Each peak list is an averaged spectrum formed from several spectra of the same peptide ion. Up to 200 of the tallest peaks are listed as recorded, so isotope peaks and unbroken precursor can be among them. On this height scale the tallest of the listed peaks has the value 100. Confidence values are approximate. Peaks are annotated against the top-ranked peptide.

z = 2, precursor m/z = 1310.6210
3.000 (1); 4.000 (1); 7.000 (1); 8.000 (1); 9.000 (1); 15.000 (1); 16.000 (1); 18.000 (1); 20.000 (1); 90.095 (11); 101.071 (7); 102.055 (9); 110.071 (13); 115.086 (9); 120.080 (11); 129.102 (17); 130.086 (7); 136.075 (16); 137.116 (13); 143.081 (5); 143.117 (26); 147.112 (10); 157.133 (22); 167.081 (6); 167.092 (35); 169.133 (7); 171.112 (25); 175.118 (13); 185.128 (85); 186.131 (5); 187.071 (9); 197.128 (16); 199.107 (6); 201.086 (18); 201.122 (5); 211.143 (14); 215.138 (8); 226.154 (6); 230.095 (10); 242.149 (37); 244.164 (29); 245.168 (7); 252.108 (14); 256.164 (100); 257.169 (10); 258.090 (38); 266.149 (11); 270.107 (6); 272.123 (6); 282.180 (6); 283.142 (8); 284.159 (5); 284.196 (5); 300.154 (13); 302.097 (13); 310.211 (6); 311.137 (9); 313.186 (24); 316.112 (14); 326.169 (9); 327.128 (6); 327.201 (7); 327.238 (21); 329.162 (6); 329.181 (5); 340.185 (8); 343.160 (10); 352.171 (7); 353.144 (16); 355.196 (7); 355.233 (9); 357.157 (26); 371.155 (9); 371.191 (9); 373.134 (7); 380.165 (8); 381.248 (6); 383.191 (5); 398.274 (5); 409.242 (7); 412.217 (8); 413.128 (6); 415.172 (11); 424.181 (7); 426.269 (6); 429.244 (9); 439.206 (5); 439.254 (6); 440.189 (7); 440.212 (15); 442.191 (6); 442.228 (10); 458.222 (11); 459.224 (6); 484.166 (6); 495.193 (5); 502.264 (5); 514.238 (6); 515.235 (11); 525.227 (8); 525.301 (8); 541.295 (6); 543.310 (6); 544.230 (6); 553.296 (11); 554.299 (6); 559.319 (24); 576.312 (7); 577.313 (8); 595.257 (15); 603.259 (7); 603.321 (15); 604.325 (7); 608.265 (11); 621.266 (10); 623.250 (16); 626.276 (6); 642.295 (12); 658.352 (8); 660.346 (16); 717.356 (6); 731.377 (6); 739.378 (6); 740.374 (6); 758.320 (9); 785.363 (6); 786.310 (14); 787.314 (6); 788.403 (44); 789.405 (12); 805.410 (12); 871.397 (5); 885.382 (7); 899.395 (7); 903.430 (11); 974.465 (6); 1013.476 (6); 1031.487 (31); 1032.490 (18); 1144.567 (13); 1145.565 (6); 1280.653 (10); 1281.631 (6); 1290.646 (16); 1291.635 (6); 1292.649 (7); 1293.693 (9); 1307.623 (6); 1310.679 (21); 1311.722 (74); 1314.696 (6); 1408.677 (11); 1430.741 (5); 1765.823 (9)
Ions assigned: imm(E) at 102.055, imm(H) at 110.071, y(1)-H2O at 129.102, y(1)-NH3 at 130.086, imm(Y) at 136.075, y(1) at 147.112, a(2) at 157.133, b(2) at 185.128, b(2) M+1 at 186.131, AAV internal at 242.149, b(3) at 256.164, b(3) M+1 at 257.169, DGE internal at 302.097, AAVA internal at 313.186, a(4) at 327.238, b(4) at 355.233, AE[Carbamidomethyl]D internal at 373.134, GAGH[Carbamidomethyl] internal at 380.165, a(5) at 398.274, y(3) at 409.242, GH[Carbamidomethyl]Y internal at 415.172, b(5) at 426.269, GH[Carbamidomethyl]YV internal at 514.238, y(4) at 603.321, y(4) M+1 at 604.325, y(5) at 660.346, y(6) at 731.377, y(7) at 788.403, y(7) M+1 at 789.405, y(8) at 903.430, y(9) at 974.465, y(10)-H2O at 1013.476, y(10) at 1031.487, y(10) M+1 at 1032.490, y(11) at 1144.567, y(11) M+1 at 1145.565, y(12) at 1307.623, y(13) at 1408.677
Peptide candidates:
- IAAVAE[Carbamidomethyl]DGEPCVTYIGADGAGH[Carbamidomethyl]YVK, probability 30%
- IAAVAED[Carbamidomethyl]GEPCVTYIGADGAGH[Carbamidomethyl]YVK, probability 25%
- IAAVAEDGE[Carbamidomethyl]PCVTYIGADGAGH[Carbamidomethyl]YVK, probability 25%
- [Carbamidomethyl]-IAAVAEDGEPCVTYIGADGAGH[Carbamidomethyl]YVK, probability 15%
Protein: 6-phosphogluconate dehydrogenase, decarboxylating (gnd, P00350) | Organism: Escherichia coli

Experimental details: Organism: Escherichia coli. Fragmentation = HCD.